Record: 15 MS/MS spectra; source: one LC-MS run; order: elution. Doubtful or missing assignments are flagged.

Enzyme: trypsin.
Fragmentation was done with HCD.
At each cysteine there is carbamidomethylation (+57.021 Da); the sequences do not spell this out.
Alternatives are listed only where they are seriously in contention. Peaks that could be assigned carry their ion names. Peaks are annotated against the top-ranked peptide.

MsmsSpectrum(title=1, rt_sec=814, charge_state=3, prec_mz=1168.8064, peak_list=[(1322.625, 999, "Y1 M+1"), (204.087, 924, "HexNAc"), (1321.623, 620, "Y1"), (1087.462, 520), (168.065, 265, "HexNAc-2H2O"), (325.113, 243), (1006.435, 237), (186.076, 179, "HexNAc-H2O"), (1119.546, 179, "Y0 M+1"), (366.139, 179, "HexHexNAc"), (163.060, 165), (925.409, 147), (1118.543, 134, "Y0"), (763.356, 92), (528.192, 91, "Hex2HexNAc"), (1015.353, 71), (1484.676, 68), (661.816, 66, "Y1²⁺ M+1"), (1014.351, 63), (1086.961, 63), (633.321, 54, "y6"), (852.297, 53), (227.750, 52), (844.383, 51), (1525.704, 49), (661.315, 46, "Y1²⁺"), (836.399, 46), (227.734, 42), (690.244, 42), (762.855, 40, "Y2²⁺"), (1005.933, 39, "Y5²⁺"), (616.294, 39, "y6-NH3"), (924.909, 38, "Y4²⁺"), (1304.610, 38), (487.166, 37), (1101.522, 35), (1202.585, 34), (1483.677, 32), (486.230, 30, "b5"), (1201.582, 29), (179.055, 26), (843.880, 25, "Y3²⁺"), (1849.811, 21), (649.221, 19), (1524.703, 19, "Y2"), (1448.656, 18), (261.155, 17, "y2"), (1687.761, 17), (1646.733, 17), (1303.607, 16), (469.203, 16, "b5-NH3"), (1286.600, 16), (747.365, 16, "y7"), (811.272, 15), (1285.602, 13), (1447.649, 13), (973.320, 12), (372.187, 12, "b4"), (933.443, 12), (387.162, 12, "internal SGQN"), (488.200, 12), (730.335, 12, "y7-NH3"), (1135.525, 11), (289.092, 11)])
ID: VSGQNPTSSNK plus an N-glycan near 2385 Da; its composition is open, taking the precursor as the M+1 isotope peak [90%]

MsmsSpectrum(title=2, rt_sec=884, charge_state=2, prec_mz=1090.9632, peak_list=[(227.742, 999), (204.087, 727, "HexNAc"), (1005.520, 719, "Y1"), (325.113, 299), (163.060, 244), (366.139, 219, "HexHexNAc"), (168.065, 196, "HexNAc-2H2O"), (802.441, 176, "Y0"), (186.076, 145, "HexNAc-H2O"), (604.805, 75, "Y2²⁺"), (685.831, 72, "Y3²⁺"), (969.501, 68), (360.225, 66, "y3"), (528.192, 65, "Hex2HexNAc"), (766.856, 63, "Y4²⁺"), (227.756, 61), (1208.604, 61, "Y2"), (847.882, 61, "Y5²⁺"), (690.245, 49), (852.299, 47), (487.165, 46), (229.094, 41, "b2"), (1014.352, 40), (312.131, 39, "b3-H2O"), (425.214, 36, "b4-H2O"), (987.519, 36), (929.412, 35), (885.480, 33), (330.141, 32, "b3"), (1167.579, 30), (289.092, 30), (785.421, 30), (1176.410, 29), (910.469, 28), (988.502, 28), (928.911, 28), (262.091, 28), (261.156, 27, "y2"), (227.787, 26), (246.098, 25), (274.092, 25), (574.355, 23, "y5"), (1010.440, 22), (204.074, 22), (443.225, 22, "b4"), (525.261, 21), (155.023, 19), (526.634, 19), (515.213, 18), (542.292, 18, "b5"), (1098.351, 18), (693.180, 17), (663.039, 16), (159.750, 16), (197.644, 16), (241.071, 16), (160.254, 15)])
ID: N(+1378.48)NTIVNK [90%]
Molecular formula: C85H145N13O52 | Explained intensity: 54% | Order not fixed by the main ion series: N6-K7

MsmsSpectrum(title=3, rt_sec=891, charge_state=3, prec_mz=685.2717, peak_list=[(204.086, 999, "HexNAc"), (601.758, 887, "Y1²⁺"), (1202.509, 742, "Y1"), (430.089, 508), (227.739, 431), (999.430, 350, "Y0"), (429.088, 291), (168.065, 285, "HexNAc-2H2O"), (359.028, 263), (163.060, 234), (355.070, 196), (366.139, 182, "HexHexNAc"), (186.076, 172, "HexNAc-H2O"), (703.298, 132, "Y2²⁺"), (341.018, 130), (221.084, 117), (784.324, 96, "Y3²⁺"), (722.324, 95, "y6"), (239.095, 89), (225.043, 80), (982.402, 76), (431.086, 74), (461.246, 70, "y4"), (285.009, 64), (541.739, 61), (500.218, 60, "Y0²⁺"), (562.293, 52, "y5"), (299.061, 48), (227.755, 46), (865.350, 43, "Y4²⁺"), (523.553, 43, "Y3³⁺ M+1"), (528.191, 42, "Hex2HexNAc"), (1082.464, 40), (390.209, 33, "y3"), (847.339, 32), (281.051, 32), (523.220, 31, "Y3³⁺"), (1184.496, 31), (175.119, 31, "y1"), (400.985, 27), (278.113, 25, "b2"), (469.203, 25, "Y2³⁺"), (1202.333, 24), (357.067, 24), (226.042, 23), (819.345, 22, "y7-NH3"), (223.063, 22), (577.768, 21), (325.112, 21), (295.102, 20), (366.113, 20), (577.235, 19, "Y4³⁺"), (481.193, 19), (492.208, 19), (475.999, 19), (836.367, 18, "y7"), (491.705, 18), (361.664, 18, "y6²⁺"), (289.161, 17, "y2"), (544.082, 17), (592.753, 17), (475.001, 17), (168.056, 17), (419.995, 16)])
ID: YN(+1054.37)CTATNR [90%]
Molecular formula: C79H128N16O45S | Explained intensity: 58% | Order not fixed by the main ion series: none

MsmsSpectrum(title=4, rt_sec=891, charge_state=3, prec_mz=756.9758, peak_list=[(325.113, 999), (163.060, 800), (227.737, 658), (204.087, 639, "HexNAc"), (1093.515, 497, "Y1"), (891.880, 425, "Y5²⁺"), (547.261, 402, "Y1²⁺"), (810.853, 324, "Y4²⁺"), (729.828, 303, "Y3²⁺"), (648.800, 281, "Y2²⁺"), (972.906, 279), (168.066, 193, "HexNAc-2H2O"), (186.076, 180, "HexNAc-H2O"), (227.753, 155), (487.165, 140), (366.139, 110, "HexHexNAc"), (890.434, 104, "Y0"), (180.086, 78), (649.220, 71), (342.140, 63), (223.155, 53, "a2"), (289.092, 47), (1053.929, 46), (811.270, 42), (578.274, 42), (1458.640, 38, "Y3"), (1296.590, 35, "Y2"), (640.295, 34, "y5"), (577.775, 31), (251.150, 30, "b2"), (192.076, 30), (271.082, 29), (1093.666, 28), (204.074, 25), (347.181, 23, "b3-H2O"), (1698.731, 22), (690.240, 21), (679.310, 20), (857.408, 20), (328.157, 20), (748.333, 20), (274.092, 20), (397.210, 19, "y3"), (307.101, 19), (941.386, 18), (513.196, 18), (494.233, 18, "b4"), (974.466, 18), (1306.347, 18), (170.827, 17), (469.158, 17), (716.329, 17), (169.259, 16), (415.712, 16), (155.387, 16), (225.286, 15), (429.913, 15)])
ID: HIN(+1378.48)ESYK [90%]
Molecular formula: C91H145N13O53 | Explained intensity: 49% | Order not fixed by the main ion series: H1-I2, N3-E4, S5-K7

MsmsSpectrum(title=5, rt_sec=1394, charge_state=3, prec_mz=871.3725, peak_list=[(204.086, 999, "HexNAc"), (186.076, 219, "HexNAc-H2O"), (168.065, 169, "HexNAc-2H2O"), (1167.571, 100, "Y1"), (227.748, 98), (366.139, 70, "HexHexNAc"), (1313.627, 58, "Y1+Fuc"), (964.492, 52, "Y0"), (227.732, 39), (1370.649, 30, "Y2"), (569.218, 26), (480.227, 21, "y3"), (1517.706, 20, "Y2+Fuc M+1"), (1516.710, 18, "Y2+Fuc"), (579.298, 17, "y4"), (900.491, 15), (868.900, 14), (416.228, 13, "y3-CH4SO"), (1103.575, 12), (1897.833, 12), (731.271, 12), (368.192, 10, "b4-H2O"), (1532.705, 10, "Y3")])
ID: N(+1647.61)ATVVWM(+15.99)K [90%]
Molecular formula: C107H174N16O56S | Explained intensity: 89% | Order not fixed by the main ion series: N1-V4, W6-K8

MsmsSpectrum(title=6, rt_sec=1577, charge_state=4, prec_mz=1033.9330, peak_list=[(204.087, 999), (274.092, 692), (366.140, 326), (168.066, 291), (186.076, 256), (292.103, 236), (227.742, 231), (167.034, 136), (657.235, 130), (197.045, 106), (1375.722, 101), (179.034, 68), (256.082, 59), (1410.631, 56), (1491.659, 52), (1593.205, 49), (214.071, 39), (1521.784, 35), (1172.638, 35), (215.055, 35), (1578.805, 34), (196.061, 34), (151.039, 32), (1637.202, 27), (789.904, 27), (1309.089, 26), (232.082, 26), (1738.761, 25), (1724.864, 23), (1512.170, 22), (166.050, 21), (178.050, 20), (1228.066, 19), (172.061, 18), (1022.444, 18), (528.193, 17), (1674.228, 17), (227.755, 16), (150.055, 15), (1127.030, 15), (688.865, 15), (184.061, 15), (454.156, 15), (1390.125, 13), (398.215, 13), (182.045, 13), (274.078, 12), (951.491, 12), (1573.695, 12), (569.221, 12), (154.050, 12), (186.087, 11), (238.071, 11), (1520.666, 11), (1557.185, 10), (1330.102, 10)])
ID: no reliable match

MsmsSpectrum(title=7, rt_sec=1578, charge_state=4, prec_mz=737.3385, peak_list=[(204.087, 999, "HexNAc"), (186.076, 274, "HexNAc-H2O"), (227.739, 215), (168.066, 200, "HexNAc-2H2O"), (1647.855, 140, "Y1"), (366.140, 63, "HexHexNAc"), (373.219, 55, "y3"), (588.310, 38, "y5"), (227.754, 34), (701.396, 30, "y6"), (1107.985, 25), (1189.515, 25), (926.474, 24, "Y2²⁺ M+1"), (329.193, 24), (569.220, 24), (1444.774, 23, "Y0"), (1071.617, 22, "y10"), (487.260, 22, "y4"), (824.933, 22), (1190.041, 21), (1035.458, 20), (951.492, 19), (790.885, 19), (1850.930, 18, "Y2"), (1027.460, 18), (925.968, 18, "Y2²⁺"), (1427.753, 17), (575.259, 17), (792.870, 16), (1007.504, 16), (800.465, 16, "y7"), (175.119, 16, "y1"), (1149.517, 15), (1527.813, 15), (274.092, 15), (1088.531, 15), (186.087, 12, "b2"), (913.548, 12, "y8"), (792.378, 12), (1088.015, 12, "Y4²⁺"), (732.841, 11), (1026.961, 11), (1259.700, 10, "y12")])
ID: AN(+1501.56)STGTLVITNPTR [90%]
Molecular formula: C118H200N24O62 | Explained intensity: 76% | Order not fixed by the main ion series: A1-N2, S3-T4, G5-T6, P12-T13

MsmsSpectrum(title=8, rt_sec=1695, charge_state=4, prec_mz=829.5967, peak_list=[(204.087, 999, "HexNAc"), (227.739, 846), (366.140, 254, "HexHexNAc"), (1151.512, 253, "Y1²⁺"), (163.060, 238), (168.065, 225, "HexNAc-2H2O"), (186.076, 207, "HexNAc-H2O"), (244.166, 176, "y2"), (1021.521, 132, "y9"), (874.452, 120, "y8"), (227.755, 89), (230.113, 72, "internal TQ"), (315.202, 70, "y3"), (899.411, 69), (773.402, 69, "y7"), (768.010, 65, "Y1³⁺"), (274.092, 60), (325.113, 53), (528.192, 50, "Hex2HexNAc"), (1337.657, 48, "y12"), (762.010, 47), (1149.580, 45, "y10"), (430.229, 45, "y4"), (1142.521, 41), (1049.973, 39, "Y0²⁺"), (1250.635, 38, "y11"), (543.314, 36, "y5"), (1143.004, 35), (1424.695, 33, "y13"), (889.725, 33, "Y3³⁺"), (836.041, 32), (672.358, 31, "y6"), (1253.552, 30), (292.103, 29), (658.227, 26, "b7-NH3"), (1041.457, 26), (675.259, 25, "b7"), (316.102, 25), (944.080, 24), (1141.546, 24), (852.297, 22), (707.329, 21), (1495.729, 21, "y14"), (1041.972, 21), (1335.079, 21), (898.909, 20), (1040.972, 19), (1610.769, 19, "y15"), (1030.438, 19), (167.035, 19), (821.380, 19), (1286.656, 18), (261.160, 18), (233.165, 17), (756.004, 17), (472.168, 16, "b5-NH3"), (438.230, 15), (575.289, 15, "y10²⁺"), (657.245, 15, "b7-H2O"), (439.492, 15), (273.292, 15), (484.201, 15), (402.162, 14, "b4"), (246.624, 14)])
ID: GTNESDASSTQFTTEIDAPK, glycosylated (about 1216 Da of glycan, composition uncertain) [90%]

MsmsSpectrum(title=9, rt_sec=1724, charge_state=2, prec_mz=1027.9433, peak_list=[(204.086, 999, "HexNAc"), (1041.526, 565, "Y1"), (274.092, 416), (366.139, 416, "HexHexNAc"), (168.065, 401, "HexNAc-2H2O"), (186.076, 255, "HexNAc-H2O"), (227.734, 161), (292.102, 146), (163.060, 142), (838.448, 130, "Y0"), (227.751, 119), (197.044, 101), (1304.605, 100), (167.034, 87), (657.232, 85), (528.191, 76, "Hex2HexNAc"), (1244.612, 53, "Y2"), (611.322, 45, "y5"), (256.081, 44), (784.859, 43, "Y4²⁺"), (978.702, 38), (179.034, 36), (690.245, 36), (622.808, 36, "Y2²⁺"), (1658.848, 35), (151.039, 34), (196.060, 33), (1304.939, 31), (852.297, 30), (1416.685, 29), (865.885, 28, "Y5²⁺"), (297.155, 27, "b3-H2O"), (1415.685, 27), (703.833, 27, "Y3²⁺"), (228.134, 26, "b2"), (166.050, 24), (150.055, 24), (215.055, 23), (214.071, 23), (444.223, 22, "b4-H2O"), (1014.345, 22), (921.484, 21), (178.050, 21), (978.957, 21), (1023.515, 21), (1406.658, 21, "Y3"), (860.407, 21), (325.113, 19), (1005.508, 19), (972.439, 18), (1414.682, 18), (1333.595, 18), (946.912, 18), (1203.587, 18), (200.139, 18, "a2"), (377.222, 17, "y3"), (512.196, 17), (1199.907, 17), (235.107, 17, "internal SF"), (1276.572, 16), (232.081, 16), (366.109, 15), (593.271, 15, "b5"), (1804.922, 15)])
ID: NISFMVK with an N-glycan of about 1216 Da, composition not settled [90%]

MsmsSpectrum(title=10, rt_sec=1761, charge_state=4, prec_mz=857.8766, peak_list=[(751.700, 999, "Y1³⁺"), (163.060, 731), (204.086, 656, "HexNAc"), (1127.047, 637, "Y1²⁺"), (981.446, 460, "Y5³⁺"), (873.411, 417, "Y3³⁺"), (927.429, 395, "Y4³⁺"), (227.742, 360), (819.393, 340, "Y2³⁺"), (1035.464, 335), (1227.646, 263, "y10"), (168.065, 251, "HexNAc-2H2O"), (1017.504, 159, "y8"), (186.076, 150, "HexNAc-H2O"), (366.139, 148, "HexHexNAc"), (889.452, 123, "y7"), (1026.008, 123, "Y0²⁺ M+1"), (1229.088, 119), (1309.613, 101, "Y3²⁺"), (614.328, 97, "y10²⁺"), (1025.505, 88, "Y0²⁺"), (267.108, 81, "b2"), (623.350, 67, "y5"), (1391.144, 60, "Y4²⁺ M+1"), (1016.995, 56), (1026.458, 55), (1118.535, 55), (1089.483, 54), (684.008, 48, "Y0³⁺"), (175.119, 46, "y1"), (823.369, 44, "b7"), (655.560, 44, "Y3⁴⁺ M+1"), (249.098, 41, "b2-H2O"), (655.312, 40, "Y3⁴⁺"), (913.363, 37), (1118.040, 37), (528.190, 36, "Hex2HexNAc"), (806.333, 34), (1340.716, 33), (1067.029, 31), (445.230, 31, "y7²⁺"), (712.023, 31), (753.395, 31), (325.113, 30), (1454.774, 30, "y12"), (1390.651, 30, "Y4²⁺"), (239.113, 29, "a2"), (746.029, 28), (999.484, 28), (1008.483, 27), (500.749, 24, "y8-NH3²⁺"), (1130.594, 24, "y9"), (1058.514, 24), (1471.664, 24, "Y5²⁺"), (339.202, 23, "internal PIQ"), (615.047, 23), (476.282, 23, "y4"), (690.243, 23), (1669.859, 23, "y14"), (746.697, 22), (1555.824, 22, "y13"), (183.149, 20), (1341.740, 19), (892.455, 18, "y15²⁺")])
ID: HEN(+1378.48)NTNLPIQHEFSLTR [90%]
Molecular formula: C140H222N30O69 | Explained intensity: 73% | Order not fixed by the main ion series: H1-E2, N6-L7, H11-E12, S14-T16

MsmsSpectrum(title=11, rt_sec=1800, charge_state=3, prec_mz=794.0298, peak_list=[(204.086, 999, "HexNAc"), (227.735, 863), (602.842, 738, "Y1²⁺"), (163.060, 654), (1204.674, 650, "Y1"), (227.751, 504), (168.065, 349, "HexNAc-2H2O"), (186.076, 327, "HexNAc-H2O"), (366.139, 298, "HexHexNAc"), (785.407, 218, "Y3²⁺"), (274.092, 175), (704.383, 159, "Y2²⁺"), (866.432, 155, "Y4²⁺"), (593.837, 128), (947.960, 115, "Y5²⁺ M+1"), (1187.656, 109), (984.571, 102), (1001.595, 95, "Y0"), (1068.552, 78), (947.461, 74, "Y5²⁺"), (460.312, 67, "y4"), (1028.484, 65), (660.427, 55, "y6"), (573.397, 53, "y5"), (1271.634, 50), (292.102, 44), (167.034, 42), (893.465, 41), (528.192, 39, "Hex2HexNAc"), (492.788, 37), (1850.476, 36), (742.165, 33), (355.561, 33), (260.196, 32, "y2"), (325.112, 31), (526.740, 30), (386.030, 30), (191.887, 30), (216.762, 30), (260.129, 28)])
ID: QNVSLSILK plus an N-glycan near 1378 Da; its composition is open [90%]

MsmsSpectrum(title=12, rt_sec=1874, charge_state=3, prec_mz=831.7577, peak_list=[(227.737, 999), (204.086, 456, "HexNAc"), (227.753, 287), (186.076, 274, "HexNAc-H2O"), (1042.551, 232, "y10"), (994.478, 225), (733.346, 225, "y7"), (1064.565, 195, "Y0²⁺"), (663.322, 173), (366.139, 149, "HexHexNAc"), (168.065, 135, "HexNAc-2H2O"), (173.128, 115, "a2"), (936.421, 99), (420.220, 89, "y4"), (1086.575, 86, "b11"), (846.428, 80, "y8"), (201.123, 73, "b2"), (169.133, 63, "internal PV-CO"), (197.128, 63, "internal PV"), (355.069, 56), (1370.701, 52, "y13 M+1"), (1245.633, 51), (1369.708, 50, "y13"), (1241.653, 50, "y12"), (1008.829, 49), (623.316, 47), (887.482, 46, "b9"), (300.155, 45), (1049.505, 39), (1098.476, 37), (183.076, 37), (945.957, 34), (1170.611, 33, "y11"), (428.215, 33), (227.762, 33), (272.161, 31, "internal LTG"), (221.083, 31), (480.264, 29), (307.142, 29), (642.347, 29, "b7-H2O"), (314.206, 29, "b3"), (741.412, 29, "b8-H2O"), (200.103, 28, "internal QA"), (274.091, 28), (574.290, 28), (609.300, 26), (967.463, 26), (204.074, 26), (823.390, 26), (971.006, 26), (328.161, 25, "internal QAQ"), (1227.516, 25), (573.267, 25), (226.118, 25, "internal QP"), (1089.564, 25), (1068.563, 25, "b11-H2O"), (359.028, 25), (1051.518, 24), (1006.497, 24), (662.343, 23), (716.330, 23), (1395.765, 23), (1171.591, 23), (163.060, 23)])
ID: TVLTGTSVQAQPVLPTDSASR plus O-linked sugar of composition HexNAc1Hex1 (+365.132 Da), site not determined [90%]

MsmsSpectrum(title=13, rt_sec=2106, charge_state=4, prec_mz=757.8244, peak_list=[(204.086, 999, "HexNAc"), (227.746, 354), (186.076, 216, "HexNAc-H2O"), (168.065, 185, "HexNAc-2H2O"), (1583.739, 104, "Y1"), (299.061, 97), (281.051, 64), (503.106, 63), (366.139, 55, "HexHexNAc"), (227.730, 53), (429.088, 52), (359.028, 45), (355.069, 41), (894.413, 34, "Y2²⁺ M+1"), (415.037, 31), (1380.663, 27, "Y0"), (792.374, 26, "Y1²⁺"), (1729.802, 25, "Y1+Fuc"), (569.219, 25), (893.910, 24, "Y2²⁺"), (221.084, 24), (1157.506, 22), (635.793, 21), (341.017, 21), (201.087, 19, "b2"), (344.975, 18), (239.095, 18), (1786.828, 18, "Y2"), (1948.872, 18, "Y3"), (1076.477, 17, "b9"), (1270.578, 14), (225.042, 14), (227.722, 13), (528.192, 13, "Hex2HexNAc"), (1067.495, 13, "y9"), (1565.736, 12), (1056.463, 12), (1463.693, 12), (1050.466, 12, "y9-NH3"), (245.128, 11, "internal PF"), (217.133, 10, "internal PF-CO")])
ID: EALPFWMN(+1647.61)STGK [90%]
Molecular formula: C127H198N20O62S | Explained intensity: 64% | Order not fixed by the main ion series: E1-A2, P4-S9, T10-K12

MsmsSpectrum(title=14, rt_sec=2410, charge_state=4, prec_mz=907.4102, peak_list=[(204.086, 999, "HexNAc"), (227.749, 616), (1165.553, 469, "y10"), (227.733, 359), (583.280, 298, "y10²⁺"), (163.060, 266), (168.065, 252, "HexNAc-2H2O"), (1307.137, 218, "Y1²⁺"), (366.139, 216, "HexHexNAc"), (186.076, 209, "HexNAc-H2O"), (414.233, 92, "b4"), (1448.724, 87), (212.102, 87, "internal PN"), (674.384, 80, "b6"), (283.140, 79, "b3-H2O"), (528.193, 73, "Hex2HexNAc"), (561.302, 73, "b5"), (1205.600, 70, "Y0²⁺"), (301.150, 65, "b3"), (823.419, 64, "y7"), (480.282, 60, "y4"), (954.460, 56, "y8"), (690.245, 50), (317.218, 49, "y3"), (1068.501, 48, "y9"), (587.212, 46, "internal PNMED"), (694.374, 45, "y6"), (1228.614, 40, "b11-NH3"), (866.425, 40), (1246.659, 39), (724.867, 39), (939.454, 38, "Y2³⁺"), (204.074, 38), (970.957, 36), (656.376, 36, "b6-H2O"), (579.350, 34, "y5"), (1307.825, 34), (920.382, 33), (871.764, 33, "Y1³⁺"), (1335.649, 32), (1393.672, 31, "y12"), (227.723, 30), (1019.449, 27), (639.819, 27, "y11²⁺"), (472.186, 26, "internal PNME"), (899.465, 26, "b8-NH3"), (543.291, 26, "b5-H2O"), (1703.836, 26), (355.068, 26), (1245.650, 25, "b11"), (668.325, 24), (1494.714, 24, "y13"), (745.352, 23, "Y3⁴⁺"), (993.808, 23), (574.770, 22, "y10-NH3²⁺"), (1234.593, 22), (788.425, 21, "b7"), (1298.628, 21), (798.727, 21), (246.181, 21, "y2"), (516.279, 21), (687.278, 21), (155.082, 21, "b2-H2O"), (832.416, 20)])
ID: ATQLFIN(+1216.42)QTDIPNMEDVYAVK [90%]
Molecular formula: C153H244N28O70S | Explained intensity: 68% | Order not fixed by the main ion series: A1-Q3, V20-K21

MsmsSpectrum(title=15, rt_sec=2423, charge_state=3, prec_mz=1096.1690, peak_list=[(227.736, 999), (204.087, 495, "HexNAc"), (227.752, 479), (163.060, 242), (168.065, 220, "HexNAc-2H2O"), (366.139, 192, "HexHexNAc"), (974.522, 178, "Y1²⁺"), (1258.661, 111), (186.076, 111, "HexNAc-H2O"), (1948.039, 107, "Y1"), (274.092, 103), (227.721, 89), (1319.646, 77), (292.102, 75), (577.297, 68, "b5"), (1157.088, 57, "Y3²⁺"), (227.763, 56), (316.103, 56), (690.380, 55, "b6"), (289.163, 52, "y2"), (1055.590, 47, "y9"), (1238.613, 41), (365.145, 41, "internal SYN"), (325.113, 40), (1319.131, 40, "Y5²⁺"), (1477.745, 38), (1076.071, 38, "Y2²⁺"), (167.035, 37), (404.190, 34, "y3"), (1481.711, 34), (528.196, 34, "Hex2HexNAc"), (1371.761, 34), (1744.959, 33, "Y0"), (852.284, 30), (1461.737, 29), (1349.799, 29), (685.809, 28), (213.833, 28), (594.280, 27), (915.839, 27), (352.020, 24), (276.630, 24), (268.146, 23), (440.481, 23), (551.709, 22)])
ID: LSYNVIPLNLTLDNR carrying about 1541 Da of N-glycan of unsettled composition, taking the precursor as the M+1 isotope peak [90%]